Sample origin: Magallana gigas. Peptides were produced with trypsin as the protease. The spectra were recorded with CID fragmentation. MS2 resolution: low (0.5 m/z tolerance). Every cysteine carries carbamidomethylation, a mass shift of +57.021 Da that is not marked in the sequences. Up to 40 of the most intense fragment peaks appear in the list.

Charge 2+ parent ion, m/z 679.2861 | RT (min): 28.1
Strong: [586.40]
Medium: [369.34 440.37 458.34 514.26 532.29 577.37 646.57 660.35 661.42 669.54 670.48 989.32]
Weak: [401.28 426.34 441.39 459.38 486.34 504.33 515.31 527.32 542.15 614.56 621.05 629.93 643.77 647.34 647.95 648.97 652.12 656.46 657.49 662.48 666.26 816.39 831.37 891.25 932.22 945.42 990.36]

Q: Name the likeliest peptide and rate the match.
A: ADPEECETGPPR
Est. probability: 0.99
Competing matches: -

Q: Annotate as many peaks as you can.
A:
| m/z | ion |
|---|---|
| 369.34 | y3 |
| 426.34 | y4 |
| 514.26 | a5 |
| 527.32 | y5 |
| 542.15 | b5 |
| 586.40 | y10^2+ |
| 656.46 | y6 |
| 670.48 | prec-H2O^2+ |
| 816.39 | y7 |
| 831.37 | b7 |
| 945.42 | y8 |
| 989.32 | b9 |
| 990.36 | b9 M+1 |